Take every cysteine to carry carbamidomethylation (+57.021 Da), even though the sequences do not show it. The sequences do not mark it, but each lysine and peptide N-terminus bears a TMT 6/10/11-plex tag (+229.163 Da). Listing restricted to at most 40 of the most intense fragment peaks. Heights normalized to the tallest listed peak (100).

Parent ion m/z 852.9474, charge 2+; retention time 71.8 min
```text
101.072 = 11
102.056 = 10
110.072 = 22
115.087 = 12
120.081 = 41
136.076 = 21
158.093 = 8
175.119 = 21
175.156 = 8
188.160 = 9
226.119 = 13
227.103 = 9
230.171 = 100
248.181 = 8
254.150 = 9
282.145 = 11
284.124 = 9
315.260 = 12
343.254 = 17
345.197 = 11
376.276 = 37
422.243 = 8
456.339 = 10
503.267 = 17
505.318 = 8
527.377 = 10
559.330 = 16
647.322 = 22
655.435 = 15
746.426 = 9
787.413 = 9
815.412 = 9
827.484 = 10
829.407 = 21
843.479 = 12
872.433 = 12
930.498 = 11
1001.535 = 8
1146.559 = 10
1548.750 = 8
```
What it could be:
#1 LTDLEEALQQCR (confidence 0.90)
PTMs: only the fixed ones
Chemical formula: C68[13C]4H122N19[15N]O25S
Theoretical neutral mass: 1703.8715 Da
Precursor error: +5.1 ppm
Explained intensity: 36%
Backbone bonds with an ion: 5 of 11
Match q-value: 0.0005
Source protein: Keratin, type II cytoskeletal 2 epidermal (Krt2, Q3TTY5)
Species: Mus musculus
Residues the ladder does not order: T2-D3, L4-E6, L8-C11
Fragment assignments:
```text
101.072 = 11 (imm Q)
102.056 = 10 (imm E)
110.072 = 22 (unknown)
115.087 = 12 (unknown)
120.081 = 41 (unknown)
136.076 = 21 (unknown)
158.093 = 8 (y1-NH3)
175.119 = 21 (y1)
175.156 = 8 (unknown)
188.160 = 9 (unknown)
226.119 = 13 (unknown)
227.103 = 9 (unknown)
230.171 = 100 (intact tag)
248.181 = 8 (unknown)
254.150 = 9 (unknown)
282.145 = 11 (unknown)
284.124 = 9 (unknown)
315.260 = 12 (a1)
343.254 = 17 (b1)
345.197 = 11 (unknown)
376.276 = 37 (unknown)
422.243 = 8 (unknown)
456.339 = 10 (unknown)
503.267 = 17 (unknown)
505.318 = 8 (unknown)
527.377 = 10 (unknown)
559.330 = 16 (b3)
647.322 = 22 (unknown)
655.435 = 15 (unknown)
746.426 = 9 (unknown)
787.413 = 9 (unknown)
815.412 = 9 (unknown)
827.484 = 10 (unknown)
829.407 = 21 (unknown)
843.479 = 12 (unknown)
872.433 = 12 (unknown)
930.498 = 11 (b6)
1001.535 = 8 (b7)
1146.559 = 10 (y9)
1548.750 = 8 (unknown)
```

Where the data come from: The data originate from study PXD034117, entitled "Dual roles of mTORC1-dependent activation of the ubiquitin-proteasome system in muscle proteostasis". The sample was prepared from Mus musculus. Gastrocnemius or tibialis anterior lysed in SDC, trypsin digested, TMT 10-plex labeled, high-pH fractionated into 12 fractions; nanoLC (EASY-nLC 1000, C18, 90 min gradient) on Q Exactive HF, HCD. Sample conditions: material: skeletal muscle. The digesting enzyme was trypsin. Acquired on Q Exactive HF.